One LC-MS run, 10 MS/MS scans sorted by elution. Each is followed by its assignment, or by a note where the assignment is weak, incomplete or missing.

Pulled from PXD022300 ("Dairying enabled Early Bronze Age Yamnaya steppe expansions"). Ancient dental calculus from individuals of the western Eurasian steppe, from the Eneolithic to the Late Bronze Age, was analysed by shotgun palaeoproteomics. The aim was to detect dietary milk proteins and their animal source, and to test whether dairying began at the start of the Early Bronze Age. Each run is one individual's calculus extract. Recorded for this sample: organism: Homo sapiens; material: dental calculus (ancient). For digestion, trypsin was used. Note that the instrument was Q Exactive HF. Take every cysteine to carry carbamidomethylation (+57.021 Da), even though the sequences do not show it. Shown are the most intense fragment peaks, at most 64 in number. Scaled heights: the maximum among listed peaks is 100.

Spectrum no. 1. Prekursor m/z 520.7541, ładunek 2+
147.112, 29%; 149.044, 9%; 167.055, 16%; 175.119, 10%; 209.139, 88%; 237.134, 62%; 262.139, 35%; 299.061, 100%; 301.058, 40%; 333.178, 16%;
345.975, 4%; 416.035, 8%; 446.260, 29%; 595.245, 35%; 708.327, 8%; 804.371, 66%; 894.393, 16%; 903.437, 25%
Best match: HVN[+0.9840]NEIADK
Confidence: 0.55
Other contenders: HVNN[+0.9840]EIADK 0.40
Interpreted peaks (top candidate):
mz,ion
147.112,y1 +K
262.139,y2 +D
333.178,y3 +A
446.260,y4 +I
804.371,y7 +N[+0.9840]NE
903.437,y8 +V
237.134,b2 +HV
595.245,b5 +N[+0.9840]NE
708.327,b6 +I
894.393,b8 +AD
209.139,a2

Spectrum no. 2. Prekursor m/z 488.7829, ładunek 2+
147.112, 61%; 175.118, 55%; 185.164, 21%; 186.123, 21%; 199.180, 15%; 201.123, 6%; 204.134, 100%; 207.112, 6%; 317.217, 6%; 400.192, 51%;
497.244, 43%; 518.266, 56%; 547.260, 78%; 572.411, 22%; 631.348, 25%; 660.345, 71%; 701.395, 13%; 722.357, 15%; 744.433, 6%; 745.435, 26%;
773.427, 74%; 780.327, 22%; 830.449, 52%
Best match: FRQN[+0.9840]LLGK
Confidence: 0.65
Other contenders: FRQ[+0.9840]NLLGK 0.35
Interpreted peaks (top candidate):
mz,ion
147.112,y1 +K
204.134,y2 +G
317.217,y3 +L
547.260,b4
660.345,b5 +L
773.427,b6 +L
830.449,b7 +G
186.123,y2-18
745.435,a6
400.192,int. RQN[+0.9840]

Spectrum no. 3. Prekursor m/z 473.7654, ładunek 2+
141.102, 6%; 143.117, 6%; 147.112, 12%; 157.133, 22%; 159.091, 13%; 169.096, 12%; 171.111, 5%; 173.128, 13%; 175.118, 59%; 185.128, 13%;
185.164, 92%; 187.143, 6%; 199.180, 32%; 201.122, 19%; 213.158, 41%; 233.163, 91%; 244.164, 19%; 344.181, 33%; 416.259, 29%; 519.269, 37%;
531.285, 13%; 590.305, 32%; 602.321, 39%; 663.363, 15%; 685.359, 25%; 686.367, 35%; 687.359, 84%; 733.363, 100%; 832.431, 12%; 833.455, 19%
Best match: IVMADGLAR selected as M+1
Confidence: 0.70
Other contenders: LVMADALGR selected as M+1 0.15
Interpreted peaks (top candidate):
mz,ion
175.118,y1 +R
416.259,y4 +GLA
531.285,y5 +D
602.321,y6 +A
733.363,y7 +M
832.431,y8 +V
213.158,b2 +IV
185.164,a2
143.117,int. GL-28
157.133,int. LA-28
171.111,int. GL
185.128,int. LA

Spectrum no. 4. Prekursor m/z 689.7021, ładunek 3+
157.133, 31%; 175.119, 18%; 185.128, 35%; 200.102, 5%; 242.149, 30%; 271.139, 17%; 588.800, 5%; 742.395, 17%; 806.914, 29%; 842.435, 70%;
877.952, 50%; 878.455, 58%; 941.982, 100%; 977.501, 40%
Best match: IAGAAAEQ[+0.9840]GRPLDEVASIAAR
Confidence: 0.75
Interpreted peaks:
mz,ion
175.119,y1 +R
742.395,y14(2+)
806.914,y15(2+) +E
842.435,y16(2+) +A
877.952,y17(2+) +A
941.982,y19(2+) +GA
977.501,y20(2+) +A
185.128,b2 +IA
242.149,b3 +G
157.133,a2
200.102,int. AGA
271.139,int. AGAA
878.455,y17(2+) isotope

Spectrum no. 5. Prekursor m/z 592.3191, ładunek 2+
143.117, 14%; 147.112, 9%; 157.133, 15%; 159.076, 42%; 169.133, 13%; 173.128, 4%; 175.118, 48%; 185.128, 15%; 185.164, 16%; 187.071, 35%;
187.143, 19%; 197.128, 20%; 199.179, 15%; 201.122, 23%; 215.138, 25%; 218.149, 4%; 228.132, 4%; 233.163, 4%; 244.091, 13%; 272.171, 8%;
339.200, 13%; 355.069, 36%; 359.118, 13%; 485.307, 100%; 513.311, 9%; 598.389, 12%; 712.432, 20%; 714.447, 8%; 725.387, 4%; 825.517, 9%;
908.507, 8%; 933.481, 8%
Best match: N[+0.9840]AGDLNIPGLAK
Confidence: 0.99
Modified residues: deamidation on N1
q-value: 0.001
Interpreted peaks:
mz,ion
147.112,y1 +K
218.149,y2 +A
485.307,y5 +PGL
598.389,y6 +I
712.432,y7 +N
825.517,y8 +L
187.071,b2 +N[+0.9840]A
244.091,b3 +G
359.118,b4 +D
201.122,y2-17
159.076,a2
157.133,int. LA-28
185.128,int. LA
228.132,int. LN
339.200,int. PGLA

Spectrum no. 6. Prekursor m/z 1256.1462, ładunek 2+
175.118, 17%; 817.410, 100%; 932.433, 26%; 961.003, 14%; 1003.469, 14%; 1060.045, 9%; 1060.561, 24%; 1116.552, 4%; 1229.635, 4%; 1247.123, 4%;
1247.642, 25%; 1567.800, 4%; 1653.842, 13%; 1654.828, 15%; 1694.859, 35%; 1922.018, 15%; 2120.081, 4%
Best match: GAYTPTPAVSHSILLAN[+0.9840]GAGTEAGVR
Confidence: 0.90
Modified residues: deamidation on N17
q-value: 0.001
Interpreted peaks:
mz,ion
175.118,y1 +R
817.410,y9
932.433,y10 +N[+0.9840]
1003.469,y11 +A
1116.552,y12 +L
1229.635,y13 +L
1653.842,y17
961.003,y20(2+) +PAV
1060.045,y22(2+) +PT
1694.859,b17
1247.123,p-18(2+)

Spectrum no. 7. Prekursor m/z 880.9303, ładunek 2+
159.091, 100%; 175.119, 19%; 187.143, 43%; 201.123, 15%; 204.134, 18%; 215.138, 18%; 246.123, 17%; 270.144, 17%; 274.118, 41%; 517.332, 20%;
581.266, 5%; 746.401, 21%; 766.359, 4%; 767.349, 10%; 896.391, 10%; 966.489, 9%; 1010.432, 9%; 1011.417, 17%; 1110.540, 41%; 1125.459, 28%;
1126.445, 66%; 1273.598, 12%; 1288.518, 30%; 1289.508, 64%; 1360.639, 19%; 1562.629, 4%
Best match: TIWSYGSGYGGN[+0.9840]SLLGK
Confidence: 0.95
Modified residues: deamidation on N12
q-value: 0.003
Interpreted peaks:
mz,ion
204.134,y2 +GK
517.332,y5 +SLL
746.401,y8 +GGN[+0.9840]
966.489,y10 +GY
1110.540,y12 +GS
1273.598,y13 +Y
1360.639,y14 +S
215.138,b2 +TI
187.143,a2
201.123,int. SL
246.123,int. WS-28
274.118,int. WS
159.091,immonium W

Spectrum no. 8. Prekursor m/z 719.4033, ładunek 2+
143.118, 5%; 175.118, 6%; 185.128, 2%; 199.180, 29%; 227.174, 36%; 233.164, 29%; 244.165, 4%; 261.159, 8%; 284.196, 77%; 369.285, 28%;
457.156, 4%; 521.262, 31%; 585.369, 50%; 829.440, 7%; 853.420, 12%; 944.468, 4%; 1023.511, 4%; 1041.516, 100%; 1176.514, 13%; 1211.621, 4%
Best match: ILGIPN[+0.9840]EDPVLTR
Confidence: 0.99
Modified residues: deamidation on N6
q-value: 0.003
Interpreted peaks:
mz,ion
175.118,y1 +R
585.369,y5
829.440,y7 +ED
944.468,y8 +N[+0.9840]
1041.516,y9 +P
521.262,y9(2+)
1211.621,y11 +GI
227.174,b2 +IL
284.196,b3 +G
853.420,b8
1023.511,y9-18
199.180,a2
457.156,int. PN[+0.9840]ED

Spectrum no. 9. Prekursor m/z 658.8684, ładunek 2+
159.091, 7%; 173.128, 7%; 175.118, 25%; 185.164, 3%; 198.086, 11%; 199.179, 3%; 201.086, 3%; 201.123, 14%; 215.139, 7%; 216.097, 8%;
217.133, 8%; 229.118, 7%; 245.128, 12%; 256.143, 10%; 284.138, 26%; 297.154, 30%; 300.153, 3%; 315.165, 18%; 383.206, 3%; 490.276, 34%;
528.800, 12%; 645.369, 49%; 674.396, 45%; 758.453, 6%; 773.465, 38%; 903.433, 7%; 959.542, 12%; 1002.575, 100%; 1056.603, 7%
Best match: TGTPWVAIPAFR selected as M+1
Confidence: 0.99
Modified residues: none
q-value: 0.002
Interpreted peaks:
mz,ion
175.118,y1 +R
490.276,y4 +PAF
674.396,y6 +AI
773.465,y7 +V
959.542,y8 +W
1056.603,y9 +P
528.800,y9(2+)
383.206,int. PWV
159.091,immonium W

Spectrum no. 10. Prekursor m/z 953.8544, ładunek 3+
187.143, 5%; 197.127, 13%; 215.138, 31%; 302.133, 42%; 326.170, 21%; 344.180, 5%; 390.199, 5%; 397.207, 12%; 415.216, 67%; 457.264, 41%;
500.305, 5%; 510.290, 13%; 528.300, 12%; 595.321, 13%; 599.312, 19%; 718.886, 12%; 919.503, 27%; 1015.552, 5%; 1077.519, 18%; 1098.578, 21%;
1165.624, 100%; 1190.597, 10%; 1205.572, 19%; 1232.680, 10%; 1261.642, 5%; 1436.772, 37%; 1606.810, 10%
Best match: LTEALPGFPIVLHGGSGIPDDQIQAAIK selected as M+2
Confidence: 0.60
Interpreted peaks:
mz,ion
1098.578,y10
1606.810,y16
1165.624,y23(2+)
215.138,b2 +LT
344.180,b3 +E
415.216,b4 +A
528.300,b5 +L
197.127,b2-18
326.170,b3-18
397.207,b4-18
510.290,b5-18
187.143,a2
500.305,a5
302.133,int. TEA